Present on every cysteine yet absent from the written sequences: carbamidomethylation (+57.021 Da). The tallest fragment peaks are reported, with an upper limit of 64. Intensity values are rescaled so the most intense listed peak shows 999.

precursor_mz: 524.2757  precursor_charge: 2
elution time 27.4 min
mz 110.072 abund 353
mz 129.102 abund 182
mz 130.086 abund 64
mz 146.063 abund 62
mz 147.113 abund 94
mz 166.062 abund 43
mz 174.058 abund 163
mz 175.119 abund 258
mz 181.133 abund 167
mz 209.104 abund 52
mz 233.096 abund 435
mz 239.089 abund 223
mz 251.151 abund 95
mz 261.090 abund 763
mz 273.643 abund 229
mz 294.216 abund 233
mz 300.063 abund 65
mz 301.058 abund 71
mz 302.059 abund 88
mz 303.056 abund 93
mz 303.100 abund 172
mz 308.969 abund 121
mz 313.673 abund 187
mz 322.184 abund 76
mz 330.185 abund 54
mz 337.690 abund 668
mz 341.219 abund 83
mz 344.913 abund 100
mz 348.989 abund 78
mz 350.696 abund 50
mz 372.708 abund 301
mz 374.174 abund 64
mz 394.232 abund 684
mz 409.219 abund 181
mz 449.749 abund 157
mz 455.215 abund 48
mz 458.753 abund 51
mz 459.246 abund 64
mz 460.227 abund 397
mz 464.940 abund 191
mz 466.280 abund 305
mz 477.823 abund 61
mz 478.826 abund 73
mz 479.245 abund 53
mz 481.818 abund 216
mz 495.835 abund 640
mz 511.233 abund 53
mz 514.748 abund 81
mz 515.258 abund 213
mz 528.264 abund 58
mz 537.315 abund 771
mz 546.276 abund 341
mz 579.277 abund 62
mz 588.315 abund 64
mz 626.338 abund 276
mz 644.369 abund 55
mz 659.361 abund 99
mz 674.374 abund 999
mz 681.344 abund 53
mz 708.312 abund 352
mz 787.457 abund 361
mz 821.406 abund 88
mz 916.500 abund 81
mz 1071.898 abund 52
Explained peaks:
Imm-H	110.072
y1-18	129.102
y1-17	130.086
y1	147.113
int HA	209.104
a2	233.096
int IH	251.151
b2	261.090
y5^2	337.690
b3	374.174
y6^2	394.232
y7-18^2	449.749
y7^2	458.753
y3	466.280
b4	511.233
int HAYR	528.264
y4	537.315
y5	674.374
y6	787.457
y7	916.500
Top candidate: MEIHAYRK
Conf.: high
Precursor error: +3.5 ppm
Explained intensity: 49%
Observed mass: 1046.537 Da

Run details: In terms of species, the sample is from Homo sapiens. The technique used to fragment the peptides was HCD.